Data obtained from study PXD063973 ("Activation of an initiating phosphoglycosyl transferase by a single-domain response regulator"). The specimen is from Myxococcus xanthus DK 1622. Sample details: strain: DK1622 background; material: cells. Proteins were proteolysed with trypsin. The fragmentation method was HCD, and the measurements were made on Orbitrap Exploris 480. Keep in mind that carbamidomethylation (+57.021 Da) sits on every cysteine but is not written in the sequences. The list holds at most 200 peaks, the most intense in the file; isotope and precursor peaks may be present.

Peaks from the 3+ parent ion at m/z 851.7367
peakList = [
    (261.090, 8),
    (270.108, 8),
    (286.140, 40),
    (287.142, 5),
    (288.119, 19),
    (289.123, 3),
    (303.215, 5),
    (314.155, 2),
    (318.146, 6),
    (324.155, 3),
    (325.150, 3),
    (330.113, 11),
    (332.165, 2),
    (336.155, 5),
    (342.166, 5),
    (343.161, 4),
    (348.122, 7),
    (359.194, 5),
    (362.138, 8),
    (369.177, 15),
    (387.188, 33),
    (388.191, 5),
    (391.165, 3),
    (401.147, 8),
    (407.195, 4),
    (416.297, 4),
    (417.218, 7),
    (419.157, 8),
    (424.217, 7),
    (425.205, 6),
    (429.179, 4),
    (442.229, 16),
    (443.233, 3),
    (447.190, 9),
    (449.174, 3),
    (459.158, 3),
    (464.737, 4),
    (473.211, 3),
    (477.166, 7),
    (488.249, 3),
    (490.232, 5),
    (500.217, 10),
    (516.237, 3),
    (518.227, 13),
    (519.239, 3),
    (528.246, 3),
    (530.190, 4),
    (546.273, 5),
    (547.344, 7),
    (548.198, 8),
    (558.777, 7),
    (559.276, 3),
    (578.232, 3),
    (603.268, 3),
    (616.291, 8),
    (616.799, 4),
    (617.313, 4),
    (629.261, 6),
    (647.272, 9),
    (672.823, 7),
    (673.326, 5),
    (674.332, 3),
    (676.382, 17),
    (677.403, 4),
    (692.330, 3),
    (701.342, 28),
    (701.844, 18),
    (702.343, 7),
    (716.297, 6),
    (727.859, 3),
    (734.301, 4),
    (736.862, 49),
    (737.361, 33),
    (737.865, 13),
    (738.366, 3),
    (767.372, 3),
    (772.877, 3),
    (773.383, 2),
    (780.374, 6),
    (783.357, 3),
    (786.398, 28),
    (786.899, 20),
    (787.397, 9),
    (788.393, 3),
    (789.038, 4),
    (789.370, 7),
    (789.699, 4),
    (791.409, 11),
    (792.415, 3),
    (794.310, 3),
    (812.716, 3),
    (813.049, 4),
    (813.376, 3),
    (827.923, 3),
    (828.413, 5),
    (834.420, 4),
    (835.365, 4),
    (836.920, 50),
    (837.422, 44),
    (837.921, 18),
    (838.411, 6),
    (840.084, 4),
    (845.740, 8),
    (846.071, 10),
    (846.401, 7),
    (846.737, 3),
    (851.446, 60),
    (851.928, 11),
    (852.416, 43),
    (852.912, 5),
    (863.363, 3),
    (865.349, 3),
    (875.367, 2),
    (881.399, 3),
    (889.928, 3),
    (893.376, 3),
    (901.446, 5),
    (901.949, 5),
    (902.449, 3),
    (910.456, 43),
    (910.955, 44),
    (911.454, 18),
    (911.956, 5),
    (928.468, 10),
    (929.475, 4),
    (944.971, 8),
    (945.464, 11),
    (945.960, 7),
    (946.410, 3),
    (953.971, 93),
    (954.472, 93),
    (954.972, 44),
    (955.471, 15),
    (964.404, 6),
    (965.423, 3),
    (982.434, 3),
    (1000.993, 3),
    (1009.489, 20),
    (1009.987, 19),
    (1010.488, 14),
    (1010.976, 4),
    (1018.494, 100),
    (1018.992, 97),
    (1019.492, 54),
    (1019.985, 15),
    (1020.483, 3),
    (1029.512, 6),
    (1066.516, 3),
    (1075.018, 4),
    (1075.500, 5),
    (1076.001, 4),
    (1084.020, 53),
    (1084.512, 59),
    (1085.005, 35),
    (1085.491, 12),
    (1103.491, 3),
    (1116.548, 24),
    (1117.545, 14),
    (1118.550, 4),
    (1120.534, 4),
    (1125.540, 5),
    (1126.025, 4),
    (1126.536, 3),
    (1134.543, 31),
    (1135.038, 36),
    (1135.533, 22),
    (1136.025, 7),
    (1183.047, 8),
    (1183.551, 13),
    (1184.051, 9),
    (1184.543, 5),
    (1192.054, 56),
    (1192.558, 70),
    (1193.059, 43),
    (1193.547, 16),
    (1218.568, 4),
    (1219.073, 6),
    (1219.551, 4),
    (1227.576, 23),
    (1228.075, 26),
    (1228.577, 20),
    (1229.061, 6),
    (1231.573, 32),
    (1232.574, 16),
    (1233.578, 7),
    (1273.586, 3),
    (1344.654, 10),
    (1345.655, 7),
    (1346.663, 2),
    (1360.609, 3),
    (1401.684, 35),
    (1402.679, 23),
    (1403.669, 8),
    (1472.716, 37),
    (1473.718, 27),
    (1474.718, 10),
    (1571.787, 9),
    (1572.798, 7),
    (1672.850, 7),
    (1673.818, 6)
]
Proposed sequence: VADTMESFTVAGIDSTHDEMLRK
Est. probability: 99%
Calculated monoisotopic mass: 2552.1887 Da
Backbone bonds with an ion: 21 of 22
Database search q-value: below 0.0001
Species: Myxococcus xanthus
Observed mass: 2552.188 Da
Residues the ladder does not order: R22-K23
Marked peaks:
261.090,int ME
270.108,int ADT-H2O
286.140,b3
287.142,b3 iso1
288.119,int ADT
289.123,int ADT iso1
303.215,y2
318.146,int SFT-H2O
330.113,int DTM-H2O
336.155,int SFT
348.122,int DTM
359.194,a4
362.138,int TME
369.177,b4-H2O
387.188,b4
388.191,b4 iso1
416.297,y3
419.157,int ADTM
464.737,y7²⁺
477.166,int DTME
490.232,a5
500.217,b5-H2O
518.227,b5
547.344,y4
558.777,y9²⁺
559.276,y9²⁺ iso1
616.291,y10²⁺
629.261,b6-H2O
647.272,b6
676.382,y5
701.342,y12²⁺
701.844,y12²⁺ iso1
702.343,y12²⁺ iso2
716.297,b7-H2O
727.859,y13-H2O²⁺
734.301,b7
736.862,y13²⁺
737.361,y13²⁺ iso1
737.865,y13²⁺ iso2
738.366,y13²⁺ iso3
786.398,y14²⁺
786.899,y14²⁺ iso1
787.397,y14²⁺ iso2
791.409,y6
792.415,y6 iso1
827.923,y15-H2O²⁺
828.413,y15-NH3²⁺
836.920,y15²⁺
837.422,y15²⁺ iso1
837.921,y15²⁺ iso2
845.740,prec-H2O³⁺
846.071,prec-H2O³⁺ iso1
846.401,prec-H2O³⁺ iso2
846.737,prec-H2O³⁺ iso3
863.363,b8-H2O
901.446,y16-H2O²⁺
901.949,y16-H2O²⁺ iso1
902.449,y16-H2O²⁺ iso2
910.456,y16²⁺
910.955,y16²⁺ iso1
911.454,y16²⁺ iso2
911.956,y16²⁺ iso3
928.468,y7
929.475,y7 iso1
944.971,y17-H2O²⁺
945.464,y17-NH3²⁺
945.960,y17-NH3²⁺ iso1
953.971,y17²⁺
954.472,y17²⁺ iso1
954.972,y17²⁺ iso2
955.471,y17²⁺ iso3
964.404,b9-H2O
1009.489,y18-H2O²⁺
1009.987,y18-H2O²⁺ iso1
1010.488,y18-H2O²⁺ iso2
1018.494,y18²⁺
1018.992,y18²⁺ iso1
1019.492,y18²⁺ iso2
1019.985,y18²⁺ iso3
1029.512,y8
1075.018,y19-H2O²⁺
1075.500,y19-NH3²⁺
1076.001,y19-NH3²⁺ iso1
1084.020,y19²⁺
1084.512,y19²⁺ iso1
1085.005,y19²⁺ iso2
1116.548,y9
1117.545,y9 iso1
1118.550,y9 iso2
1125.540,y20-H2O²⁺
1126.025,y20-NH3²⁺
1126.536,y20-NH3²⁺ iso1
1134.543,y20²⁺
1135.038,y20²⁺ iso1
1135.533,y20²⁺ iso2
1136.025,y20²⁺ iso3
1183.047,y21-H2O²⁺
1183.551,y21-H2O²⁺ iso1
1184.051,y21-H2O²⁺ iso2
1184.543,y21-H2O²⁺ iso3
1192.054,y21²⁺
1192.558,y21²⁺ iso1
1193.059,y21²⁺ iso2
1218.568,y22-H2O²⁺
1219.073,y22-H2O²⁺ iso1
1227.576,y22²⁺
1228.075,y22²⁺ iso1
1228.577,y22²⁺ iso2
1231.573,y10
1232.574,y10 iso1
1233.578,y10 iso2
1344.654,y11
1345.655,y11 iso1
1346.663,y11 iso2
1401.684,y12
1402.679,y12 iso1
1472.716,y13
1473.718,y13 iso1
1474.718,y13 iso2
1571.787,y14
1572.798,y14 iso1
1672.850,y15